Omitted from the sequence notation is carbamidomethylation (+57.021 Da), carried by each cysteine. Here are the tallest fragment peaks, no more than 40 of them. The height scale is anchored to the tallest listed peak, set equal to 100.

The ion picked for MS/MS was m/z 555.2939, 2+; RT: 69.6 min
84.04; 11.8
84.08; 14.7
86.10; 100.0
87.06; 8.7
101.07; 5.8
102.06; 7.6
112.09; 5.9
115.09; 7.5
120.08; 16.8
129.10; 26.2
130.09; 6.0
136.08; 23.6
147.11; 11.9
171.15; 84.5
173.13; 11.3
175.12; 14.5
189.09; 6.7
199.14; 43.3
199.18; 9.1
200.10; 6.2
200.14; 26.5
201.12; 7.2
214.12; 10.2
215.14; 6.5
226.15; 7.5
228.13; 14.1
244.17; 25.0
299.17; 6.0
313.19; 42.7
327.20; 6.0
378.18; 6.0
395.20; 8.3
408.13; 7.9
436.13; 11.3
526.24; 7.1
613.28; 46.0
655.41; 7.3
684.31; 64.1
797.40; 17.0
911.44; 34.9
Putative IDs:
1. VVNLASMYGR	0.99
Theoretical neutral mass: 1108.5699 Da | Precursor mass error: +3.0 ppm | Protein's organism: Dicentrarchus labrax | Measured neutral mass: 1108.573 Da
Fragment matches: imm(L/I) (86.10); a2 (171.15); y6 (684.31); y5 (613.28); b2 (199.14); b3 (313.19); y8 (911.44); internal NL-CO (200.14); imm(Y) (136.08); y7 (797.40); y1 (175.12); internal NL (228.13); internal VN (214.12); imm(N) (87.06); y3 (395.20); y4 (526.24); y3-NH3 (378.18); internal VNL (327.20); internal NLA (299.17); imm(R-NH3) (112.09)

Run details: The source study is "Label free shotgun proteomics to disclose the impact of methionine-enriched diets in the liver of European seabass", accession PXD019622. The sample is from Dicentrarchus labrax. Recorded for this sample: material: liver; time: 85 days of feeding. Protein digestion was performed with trypsin. MS used: Q Exactive.